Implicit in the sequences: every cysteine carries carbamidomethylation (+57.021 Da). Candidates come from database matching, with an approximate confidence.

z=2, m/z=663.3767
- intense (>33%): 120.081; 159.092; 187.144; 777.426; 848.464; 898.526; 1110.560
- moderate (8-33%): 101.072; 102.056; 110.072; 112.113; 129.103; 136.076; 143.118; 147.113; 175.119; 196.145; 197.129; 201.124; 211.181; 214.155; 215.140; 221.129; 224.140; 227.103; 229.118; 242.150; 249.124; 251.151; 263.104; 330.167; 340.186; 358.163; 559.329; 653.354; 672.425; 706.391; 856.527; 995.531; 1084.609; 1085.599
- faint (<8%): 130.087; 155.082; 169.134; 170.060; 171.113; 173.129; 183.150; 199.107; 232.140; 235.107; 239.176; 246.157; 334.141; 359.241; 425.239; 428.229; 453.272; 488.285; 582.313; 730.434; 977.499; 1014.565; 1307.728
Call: QLWPEILEAVK
Match probability: 90%
PTMs: none
Chemical formula: C63H100N14O17
Calculated monoisotopic mass: 1324.7391 Da
Precursor error: -0.2 ppm
Share of listed intensity explained: 25%
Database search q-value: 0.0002
From protein: DNA-directed DNA polymerase (dnaX2, A0ABY3Z2K4)
Stretches of unproven order: Q1-L2, P4-E5, I6-V10
Interpreted peaks: y1 147.11, y6 672.43, y8 898.53, y9 1084.61, b2 242.15, b3 428.23, y1-H2O 129.10, y1-NH3 130.09, b2-H2O 224.14, a1 101.07, a2 214.16, internal-PEI 340.19, internal-PEIL 453.27, internal-PEILE 582.31, internal-PEILEA 653.35, immonium E 102.06, immonium W 159.09

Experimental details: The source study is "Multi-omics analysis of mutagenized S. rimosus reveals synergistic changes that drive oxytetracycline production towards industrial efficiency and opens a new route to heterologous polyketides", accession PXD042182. organism=Streptomyces rimosus subsp. rimosus. Sample details: material: cells. The digest was prepared with trypsin. MS instrument: Q Exactive HF. Fragment peaks have been charge-reduced to 1+ wherever their charge could be determined.